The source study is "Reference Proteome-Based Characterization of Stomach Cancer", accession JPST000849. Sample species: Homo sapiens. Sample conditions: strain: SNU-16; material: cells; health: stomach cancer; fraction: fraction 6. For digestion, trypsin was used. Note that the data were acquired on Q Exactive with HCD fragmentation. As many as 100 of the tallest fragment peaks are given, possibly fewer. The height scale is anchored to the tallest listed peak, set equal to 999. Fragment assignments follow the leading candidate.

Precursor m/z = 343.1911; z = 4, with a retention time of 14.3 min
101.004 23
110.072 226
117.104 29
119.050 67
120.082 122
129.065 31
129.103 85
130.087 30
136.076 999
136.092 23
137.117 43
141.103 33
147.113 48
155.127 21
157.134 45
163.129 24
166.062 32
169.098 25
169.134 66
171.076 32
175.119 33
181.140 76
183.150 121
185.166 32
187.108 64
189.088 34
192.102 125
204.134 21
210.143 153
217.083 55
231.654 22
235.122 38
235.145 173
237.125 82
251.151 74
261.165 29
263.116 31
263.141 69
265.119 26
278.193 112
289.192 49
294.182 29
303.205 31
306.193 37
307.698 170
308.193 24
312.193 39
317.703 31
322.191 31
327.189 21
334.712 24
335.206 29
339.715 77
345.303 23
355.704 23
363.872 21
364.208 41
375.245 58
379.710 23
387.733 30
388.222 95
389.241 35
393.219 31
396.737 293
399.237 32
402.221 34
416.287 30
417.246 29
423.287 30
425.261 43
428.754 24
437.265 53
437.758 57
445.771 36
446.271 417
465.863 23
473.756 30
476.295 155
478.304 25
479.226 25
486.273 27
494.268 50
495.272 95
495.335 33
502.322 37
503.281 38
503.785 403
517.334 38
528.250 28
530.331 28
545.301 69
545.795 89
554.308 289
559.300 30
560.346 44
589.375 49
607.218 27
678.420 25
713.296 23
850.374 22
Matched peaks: 181.140 = y1, 278.193 = y2, 289.192 = y4++, 678.420 = y5, 339.715 = y5++, 396.737 = y6++, 446.271 = y7++, 503.785 = y8++, 554.308 = y9++, 263.141 = b2, 163.129 = y1-H2O, 261.165 = y2-NH3, 423.287 = y3-NH3, 560.346 = y4-NH3, 387.733 = y6-H2O++, 388.222 = y6-NH3++, 437.265 = y7-H2O++, 437.758 = y7-NH3++, 495.272 = y8-NH3++, 545.301 = y9-H2O++, 545.795 = y9-NH3++, 235.145 = a2, 189.088 = internal-TD-CO, 217.083 = internal-TD, 237.125 = internal-YT-CO, 265.119 = internal-YT, 110.072 = imm(H), 136.076 = imm(Y)
Top hit: VYTDVNTHR(+6.02)PR(+6.02)
Estimated probability: 99%
Not ruled out: -
Elemental formula: C46[13C]12H92N20O18
Monoisotopic mass: 1368.7301 Da
Mass error: +3.8 ppm
Measured neutral mass: 1368.735 Da
Order not fixed by the main ion series: V1-Y2, H8-R9